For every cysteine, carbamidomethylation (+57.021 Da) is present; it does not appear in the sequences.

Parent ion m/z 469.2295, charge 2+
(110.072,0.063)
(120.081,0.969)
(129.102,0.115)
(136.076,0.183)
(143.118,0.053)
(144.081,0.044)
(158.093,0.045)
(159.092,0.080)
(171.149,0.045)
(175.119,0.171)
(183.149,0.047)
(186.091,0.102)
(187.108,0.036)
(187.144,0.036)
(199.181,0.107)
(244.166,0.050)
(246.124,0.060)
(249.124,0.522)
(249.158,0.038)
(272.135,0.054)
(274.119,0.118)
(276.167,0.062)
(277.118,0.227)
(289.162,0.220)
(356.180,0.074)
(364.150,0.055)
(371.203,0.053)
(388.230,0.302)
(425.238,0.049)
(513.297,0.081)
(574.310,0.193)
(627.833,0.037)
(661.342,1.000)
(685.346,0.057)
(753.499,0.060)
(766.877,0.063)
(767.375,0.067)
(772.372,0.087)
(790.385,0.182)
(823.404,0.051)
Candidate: FESWVGGR [0.99]
Molecular formula: C43H60N12O12
Calculated mass: 936.4454 Da
Mass error: -1.0 ppm
Share of listed intensity explained: 74%
Bonds covered: 6 of 7
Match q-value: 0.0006
Protein: Glucose-6-phosphate isomerase (PGI1, P12709)
Position in protein: 275-282
Species: Saccharomyces cerevisiae
Termini: one end was not made by the enzyme
Residues whose order the peaks leave open: none
Interpreted peaks:
(110.072,0.063) none
(120.081,0.969) F immonium
(129.102,0.115) none
(136.076,0.183) none
(143.118,0.053) none
(144.081,0.044) none
(158.093,0.045) y1-NH3
(159.092,0.080) W immonium
(171.149,0.045) none
(175.119,0.171) y1
(183.149,0.047) none
(186.091,0.102) none
(187.108,0.036) none
(187.144,0.036) none
(199.181,0.107) none
(244.166,0.050) none
(246.124,0.060) int. SW-CO
(249.124,0.522) a2
(249.158,0.038) none
(272.135,0.054) y3-NH3
(274.119,0.118) int. SW
(276.167,0.062) none
(277.118,0.227) b2
(289.162,0.220) y3
(356.180,0.074) none
(364.150,0.055) b3
(371.203,0.053) y4-NH3
(388.230,0.302) y4
(425.238,0.049) none
(513.297,0.081) none
(574.310,0.193) y5
(627.833,0.037) none
(661.342,1.000) y6
(685.346,0.057) none
(753.499,0.060) none
(766.877,0.063) none
(767.375,0.067) none
(772.372,0.087) y7-H2O
(790.385,0.182) y7
(823.404,0.051) none

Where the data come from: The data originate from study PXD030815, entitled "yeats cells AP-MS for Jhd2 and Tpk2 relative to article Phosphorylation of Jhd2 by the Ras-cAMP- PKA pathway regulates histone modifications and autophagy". The sample is from Saccharomyces cerevisiae. Proteins were proteolysed with trypsin. Fragmentation by HCD; spectra measured on Q Exactive HF.